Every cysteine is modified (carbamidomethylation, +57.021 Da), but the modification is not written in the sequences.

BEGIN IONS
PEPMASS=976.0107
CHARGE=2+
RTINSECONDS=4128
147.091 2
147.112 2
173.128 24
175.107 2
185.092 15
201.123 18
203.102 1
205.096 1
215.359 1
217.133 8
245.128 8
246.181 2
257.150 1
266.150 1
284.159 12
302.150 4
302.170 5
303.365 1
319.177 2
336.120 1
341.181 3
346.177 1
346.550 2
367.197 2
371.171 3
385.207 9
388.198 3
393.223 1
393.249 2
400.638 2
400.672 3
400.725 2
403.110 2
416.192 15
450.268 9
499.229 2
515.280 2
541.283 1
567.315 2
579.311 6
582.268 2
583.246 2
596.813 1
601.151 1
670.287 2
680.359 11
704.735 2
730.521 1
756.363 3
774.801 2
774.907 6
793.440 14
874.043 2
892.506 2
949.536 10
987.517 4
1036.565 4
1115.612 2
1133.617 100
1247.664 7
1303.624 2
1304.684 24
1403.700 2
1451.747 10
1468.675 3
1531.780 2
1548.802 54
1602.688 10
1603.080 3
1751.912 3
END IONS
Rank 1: TVTTPFGNPSGVLTEGFVK - almost certain, 99%
Formula: C89H139N21O28; Precursor mass error: -1.5 ppm; Matched intensity: 84%; Observed mass: 1950.007 Da
What each peak is: 147.112 y(1) +K, 246.181 y(2) +V, 393.249 y(3) +F, 450.268 y(4) +G, 579.311 y(5) +E, 680.359 y(6) +T, 793.440 y(7) +L, 892.506 y(8) +V, 949.536 y(9) +G, 1036.565 y(10) +S, 1133.617 y(11) +P, 567.315 y(11)++, 1247.664 y(12) +N, 1304.684 y(13) +G, 1451.747 y(14) +F, 1548.802 y(15) +P, 774.907 y(15)++, 201.123 b(2) +TV, 302.170 b(3) +T, 1115.612 y(11)-H2O, 1531.780 y(15)-NH3, 284.159 b(3)-H2O, 385.207 b(4)-H2O, 173.128 a(2), 175.107 internal TT-CO, 185.092 internal PS, 203.102 internal TT, 205.096 internal FG, 217.133 internal PF-CO, 245.128 internal PF, 302.150 internal PFG, 341.181 internal PSGV, 346.177 internal TPF, 416.192 internal PFGN

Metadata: Sample species: Schistosoma mansoni. Enzyme: trypsin. The spectra were recorded on Q Exactive HF.